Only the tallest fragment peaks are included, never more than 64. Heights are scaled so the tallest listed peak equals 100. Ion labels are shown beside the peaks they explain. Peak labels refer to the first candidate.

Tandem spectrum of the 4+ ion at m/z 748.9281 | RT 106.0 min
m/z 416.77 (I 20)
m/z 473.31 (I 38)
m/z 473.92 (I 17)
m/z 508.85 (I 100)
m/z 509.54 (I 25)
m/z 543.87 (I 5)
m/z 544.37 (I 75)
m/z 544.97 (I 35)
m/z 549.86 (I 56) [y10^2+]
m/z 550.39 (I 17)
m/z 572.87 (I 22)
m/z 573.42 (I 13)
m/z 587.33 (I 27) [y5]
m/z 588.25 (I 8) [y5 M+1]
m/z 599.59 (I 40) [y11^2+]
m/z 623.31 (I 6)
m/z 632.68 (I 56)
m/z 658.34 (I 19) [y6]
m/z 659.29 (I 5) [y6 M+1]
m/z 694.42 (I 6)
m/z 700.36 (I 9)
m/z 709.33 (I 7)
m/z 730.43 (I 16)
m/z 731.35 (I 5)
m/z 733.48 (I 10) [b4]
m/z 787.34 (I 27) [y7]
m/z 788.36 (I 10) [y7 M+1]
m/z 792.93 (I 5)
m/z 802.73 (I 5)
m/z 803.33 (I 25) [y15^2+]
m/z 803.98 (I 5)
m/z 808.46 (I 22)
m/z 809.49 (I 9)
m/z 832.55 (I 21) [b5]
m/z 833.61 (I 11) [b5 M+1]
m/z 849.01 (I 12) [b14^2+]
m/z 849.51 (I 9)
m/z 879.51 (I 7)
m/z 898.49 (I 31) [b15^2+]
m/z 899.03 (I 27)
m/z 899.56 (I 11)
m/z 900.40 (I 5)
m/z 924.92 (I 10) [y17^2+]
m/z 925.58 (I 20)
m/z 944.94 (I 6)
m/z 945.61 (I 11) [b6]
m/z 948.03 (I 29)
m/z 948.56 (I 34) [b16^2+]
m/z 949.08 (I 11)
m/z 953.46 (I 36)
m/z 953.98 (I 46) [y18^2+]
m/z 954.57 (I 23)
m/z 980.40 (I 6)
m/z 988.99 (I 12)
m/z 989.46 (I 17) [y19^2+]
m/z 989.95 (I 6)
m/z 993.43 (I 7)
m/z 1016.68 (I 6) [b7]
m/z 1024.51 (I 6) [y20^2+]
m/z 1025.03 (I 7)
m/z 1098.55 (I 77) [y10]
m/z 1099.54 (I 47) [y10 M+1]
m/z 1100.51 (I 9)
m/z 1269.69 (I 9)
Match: (+304.21)-LTTLVLAAGQDPVLVVPTLEAPDAER
P(correct): 0.99
Mods: a TMTpro tag on the N-terminus; Monoisotopic mass: 2991.6817 Da; Precursor error: +0.5 ppm; Share of listed intensity explained: 42%; Backbone bonds with an ion: 13 of 25; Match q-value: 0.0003

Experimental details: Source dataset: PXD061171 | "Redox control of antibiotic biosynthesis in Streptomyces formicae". Species: Streptomyces formicae. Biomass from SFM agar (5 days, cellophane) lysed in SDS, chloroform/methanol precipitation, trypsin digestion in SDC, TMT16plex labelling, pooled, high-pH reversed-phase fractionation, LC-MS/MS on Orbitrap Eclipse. The sample: material: whole-cell biomass; medium: SFM agar; time: 5 days growth. The proteins had been digested by trypsin. Instrument and fragmentation method: Orbitrap Eclipse, CID. MS2 resolution: low (0.5 m/z tolerance).